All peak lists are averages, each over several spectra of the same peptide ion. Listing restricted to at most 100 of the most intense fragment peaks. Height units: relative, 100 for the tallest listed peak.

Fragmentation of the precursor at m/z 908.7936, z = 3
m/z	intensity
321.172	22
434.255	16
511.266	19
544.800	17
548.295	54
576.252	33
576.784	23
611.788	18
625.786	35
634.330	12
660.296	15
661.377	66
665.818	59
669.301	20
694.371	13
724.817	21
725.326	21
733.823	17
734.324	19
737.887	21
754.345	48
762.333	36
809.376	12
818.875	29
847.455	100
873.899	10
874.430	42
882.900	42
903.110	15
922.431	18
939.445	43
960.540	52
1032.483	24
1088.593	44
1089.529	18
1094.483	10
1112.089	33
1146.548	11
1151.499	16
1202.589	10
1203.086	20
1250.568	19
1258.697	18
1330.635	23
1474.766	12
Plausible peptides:
1) GIVHSEMPAGDGVSEGLQLWINLSSK (99%)
Bond coverage: 15 of 25 | Residues whose order the peaks leave open: G1-M7, P8-A9, G10-D11, S24-K26
Matched peaks:
321.172 y3 +SSK
434.255 y4 +L
548.295 y5 +N
661.377 y6 +I
847.455 y7 +W
960.540 y8 +L
1088.593 y9 +Q
544.800 y9++
1258.697 y11 +GL
694.371 y12++ +E
1474.766 y13 +S
737.887 y13++
754.345 b7
922.431 b9 +PA
1094.483 b11 +GD
1151.499 b12 +G
576.252 b12++
1250.568 b13 +V
625.786 b13++
669.301 b14++ +S
733.823 b15++ +E
762.333 b16++ +G
818.875 b17++ +L
882.900 b18++ +Q
939.445 b19++ +L
1032.483 b20++ +W
1202.589 b23++ +INL
660.296 b14-H2O++
724.817 b15-H2O++
873.899 b18-H2O++
903.110 p-NH3+++
725.326 b15-H2O++ isotope
734.324 b15++ isotope
1203.086 b23++ isotope

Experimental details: The sample was prepared from Zea mays. Fragmentation was done with CID.